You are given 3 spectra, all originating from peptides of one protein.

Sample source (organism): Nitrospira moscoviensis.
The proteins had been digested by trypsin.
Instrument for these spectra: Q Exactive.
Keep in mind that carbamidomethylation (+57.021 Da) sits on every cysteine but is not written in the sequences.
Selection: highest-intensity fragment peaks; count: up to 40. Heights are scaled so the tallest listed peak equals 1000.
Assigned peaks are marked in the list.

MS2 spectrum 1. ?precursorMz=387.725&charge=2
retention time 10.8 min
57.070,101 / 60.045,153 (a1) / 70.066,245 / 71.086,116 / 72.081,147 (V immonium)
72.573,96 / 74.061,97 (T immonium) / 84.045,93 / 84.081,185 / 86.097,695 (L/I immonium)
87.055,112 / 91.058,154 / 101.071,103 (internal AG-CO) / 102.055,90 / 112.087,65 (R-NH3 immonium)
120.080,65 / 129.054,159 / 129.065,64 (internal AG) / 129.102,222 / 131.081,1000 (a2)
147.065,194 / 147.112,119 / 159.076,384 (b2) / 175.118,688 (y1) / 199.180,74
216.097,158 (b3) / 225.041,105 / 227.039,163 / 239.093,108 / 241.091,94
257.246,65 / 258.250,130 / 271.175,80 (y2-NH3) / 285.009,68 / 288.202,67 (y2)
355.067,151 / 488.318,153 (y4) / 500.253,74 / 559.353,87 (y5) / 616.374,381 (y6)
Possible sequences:
- SAGATVLR, 98%

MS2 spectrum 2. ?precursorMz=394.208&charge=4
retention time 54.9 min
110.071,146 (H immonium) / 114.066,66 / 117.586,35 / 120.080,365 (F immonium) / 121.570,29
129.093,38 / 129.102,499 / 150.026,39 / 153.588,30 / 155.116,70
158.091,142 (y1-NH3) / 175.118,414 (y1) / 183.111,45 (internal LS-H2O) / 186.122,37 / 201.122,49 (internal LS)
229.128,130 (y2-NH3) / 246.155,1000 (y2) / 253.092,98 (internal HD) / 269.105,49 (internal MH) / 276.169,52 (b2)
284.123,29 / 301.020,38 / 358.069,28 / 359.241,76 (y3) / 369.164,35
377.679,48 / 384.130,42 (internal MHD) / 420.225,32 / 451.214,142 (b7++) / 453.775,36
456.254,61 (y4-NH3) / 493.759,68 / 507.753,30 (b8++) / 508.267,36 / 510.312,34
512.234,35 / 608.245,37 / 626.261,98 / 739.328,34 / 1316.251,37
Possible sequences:
- FKELMHDLSNIAR, 98%

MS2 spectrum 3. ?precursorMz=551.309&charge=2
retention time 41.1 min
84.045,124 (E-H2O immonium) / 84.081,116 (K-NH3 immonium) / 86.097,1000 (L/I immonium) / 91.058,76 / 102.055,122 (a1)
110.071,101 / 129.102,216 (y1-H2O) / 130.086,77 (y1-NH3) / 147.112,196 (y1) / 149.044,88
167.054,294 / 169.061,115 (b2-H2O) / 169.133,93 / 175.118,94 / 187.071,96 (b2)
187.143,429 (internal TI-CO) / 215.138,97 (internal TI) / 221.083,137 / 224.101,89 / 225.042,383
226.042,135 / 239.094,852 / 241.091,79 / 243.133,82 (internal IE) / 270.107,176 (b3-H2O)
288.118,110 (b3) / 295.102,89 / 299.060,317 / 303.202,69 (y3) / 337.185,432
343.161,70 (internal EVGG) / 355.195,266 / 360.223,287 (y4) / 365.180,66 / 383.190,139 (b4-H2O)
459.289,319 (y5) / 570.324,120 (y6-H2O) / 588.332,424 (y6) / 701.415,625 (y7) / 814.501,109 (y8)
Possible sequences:
- EGTIIEVGGVK, 99%

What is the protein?
Phospho-2-dehydro-3-deoxyheptonate aldolase (aroF, A0A0K2G860).

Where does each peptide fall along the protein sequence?
EGTIIEVGGVK (79-89), SAGATVLR (119-126), FKELMHDLSNIAR (319-331).

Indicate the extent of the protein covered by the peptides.
Residues covered: 32; residues in the protein: 337; coverage: 9%.